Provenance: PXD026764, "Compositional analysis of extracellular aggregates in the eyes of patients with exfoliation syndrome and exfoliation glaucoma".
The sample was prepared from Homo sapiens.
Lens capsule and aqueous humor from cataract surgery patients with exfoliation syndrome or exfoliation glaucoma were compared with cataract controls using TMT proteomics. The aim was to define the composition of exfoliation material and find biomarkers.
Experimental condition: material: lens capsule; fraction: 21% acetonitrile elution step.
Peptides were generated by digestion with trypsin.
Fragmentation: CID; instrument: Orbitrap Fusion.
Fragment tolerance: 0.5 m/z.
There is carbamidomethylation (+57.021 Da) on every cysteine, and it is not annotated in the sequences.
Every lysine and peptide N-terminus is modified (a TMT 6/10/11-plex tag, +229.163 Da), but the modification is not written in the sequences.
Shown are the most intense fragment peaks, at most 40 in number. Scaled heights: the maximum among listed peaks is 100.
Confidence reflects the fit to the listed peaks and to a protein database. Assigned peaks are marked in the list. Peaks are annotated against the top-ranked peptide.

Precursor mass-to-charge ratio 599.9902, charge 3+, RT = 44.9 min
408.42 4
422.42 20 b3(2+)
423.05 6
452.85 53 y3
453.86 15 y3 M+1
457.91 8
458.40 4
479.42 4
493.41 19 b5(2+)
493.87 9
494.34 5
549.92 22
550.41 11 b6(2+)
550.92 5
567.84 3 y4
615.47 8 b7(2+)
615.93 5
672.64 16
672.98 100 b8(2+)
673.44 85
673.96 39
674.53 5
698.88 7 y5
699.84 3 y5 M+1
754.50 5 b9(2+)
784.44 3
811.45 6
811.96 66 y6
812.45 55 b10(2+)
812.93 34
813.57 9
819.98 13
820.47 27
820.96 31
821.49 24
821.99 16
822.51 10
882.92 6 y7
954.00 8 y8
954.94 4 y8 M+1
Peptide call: KQEAAIMDYN[Deamidated]R
Estimated probability: 90%
Elemental formula: C72[13C]8H130N18[15N]2O24S | Calculated monoisotopic mass: 1796.9497 Da | Error: -0.5 ppm | Matched intensity: 50% | Backbone bonds with an ion: 8 of 10 | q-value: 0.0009